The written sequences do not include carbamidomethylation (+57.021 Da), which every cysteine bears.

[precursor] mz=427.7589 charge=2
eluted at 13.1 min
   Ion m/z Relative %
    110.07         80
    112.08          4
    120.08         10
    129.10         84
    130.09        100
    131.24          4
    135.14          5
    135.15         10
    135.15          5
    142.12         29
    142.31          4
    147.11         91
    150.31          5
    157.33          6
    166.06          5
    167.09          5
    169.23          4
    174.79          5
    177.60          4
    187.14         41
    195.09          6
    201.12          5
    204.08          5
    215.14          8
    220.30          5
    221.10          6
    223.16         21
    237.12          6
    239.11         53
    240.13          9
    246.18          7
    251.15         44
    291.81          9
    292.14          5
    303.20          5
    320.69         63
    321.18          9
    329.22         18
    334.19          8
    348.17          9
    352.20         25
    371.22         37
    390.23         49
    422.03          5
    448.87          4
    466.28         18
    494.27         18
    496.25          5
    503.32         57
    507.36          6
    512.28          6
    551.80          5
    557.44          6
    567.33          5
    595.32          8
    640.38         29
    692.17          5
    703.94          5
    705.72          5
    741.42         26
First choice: ITHLSGVK (prob. 0.99)
Formula: C38H67N11O11
Error: +1.3 ppm
Matched intensity: 75%
Backbone bonds with an ion: 7 of 7
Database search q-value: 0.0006
Organism: Mus musculus
Neutral mass: 853.503 Da
Order not fixed by the main ion series: none
Ions assigned:
130.09 → y1-NH3
147.11 → y1
129.10 → y1-H2O
110.07 → H immonium
320.69 → y6++
503.32 → y5
239.11 → int(TH)
390.23 → y4
251.15 → int(HL)
187.14 → a2
371.22 → y7++
640.38 → y6
741.42 → y7
352.20 → b3
223.16 → int(HL-CO)
334.19 → b3-H2O
215.14 → b2
246.18 → y2
221.10 → int(TH-H2O)
303.20 → y3
201.12 → int(LS)

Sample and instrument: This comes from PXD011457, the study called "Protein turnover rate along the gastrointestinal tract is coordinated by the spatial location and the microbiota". Species: Mus musculus. Recorded for this sample: fraction: SAX fraction pH 11. The protein sample was treated with trypsin for digestion. Acquired with HCD fragmentation.